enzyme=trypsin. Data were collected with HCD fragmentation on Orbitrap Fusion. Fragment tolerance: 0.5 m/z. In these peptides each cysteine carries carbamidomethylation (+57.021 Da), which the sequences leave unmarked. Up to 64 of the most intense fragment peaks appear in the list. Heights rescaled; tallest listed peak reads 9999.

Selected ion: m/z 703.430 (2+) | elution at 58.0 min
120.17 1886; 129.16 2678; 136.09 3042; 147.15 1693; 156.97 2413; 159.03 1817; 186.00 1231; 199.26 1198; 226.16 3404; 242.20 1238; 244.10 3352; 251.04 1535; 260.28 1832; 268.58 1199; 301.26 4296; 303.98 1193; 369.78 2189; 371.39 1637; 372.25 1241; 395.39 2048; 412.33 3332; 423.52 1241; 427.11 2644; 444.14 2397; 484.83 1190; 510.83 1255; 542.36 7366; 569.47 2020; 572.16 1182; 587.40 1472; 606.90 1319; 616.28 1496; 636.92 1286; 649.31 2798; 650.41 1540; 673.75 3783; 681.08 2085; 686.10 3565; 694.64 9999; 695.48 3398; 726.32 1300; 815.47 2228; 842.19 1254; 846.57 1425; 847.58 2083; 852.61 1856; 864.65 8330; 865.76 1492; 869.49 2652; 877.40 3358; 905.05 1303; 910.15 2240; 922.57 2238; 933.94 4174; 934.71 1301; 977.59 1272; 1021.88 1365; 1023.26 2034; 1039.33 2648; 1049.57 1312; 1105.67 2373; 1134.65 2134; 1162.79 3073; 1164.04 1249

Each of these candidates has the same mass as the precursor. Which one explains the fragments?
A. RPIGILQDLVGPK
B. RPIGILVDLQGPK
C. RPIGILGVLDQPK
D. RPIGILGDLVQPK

B, which is RPIGILVDLQGPK. The counts of b and y ions that match are 8 for A, 11 for B, 7 for C and 7 for D.

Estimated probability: 99%
Ion assignments:
129.16  a1 or y1-H2O
147.15  y1
226.16  a2
244.10  y2
301.26  y3
542.36  y5
694.64  p-H2O²⁺
846.57  b8-H2O
847.58  b8-NH3
864.65  b8
865.76  b8 iso1
869.49  y8
977.59  b9
1105.67  b10
1134.65  y11-H2O or a11
1162.79  b11